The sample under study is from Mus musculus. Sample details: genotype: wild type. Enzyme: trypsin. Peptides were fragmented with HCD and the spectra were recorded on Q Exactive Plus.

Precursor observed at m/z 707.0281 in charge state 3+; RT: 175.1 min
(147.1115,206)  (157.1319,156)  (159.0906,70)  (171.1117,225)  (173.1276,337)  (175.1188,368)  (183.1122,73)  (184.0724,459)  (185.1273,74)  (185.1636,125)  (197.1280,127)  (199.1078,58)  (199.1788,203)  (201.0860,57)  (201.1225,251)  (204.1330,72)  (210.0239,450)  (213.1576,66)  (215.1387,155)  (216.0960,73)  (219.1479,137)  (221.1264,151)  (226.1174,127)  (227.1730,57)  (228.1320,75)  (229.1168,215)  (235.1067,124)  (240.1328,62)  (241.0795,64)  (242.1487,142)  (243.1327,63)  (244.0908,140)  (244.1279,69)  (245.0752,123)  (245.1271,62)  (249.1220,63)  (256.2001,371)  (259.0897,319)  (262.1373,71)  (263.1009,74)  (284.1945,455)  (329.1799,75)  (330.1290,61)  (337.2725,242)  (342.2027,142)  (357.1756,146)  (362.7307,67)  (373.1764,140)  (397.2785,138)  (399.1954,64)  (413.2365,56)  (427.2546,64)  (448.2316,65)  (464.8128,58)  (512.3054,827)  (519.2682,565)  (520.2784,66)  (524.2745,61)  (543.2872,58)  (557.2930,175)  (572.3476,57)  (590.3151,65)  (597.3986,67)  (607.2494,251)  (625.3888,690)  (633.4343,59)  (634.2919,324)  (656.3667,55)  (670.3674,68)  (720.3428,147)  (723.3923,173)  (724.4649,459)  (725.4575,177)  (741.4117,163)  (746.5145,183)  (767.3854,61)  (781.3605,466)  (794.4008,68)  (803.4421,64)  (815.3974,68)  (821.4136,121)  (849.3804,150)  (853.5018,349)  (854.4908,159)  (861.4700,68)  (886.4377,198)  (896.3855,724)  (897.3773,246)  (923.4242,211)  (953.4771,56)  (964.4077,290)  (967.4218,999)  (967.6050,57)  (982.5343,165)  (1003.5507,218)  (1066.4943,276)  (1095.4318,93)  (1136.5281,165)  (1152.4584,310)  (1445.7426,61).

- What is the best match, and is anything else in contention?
  [+57.0215]-ILLDLVEEAVADFDAC[+57.0215]IR (fairly high)

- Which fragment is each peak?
  - 175.1188: y1
- 448.2316: y3
- 519.2682: y4
- 634.2919: y5
- 781.3605: y6
- 896.3855: y7
- 967.4218: y8
- 1066.4943: y9
- 171.1117: b1
- 284.1945: b2
- 397.2785: b3
- 512.3054: b4
- 625.3888: b5
- 724.4649: b6
- 853.5018: b7
- 982.5343: b8
- 256.2001: a2
- 185.1636: internal LV-CO
- 199.1788: internal LL-CO
- 201.0860: internal EA
- 201.1225: internal LD-CO
- 213.1576: internal LV
- 227.1730: internal LL
- 229.1168: internal LD
- 235.1067: internal DF-CO
- 241.0795: internal EE-H2O
- 242.1487: internal AVA
- 259.0897: internal EE
- 263.1009: internal DF
- 330.1290: internal EEA
- 342.2027: internal LLD
- 357.1756: internal AVAD

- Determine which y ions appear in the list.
  y1, y3, y4, y5, y6, y7, y8 and y9.

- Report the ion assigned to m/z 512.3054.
  The peak at m/z 512.3054 belongs to b4, i.e. the first 4 residues (ILLD), charge 1+.

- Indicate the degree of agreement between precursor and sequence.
  Against the calculated m/z of 707.0295, the error is -2.0 ppm.

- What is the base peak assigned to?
  The peak at m/z 967.4218 is assigned to y8, which represents the last 8 residues (ADFDACIR), charge 1+.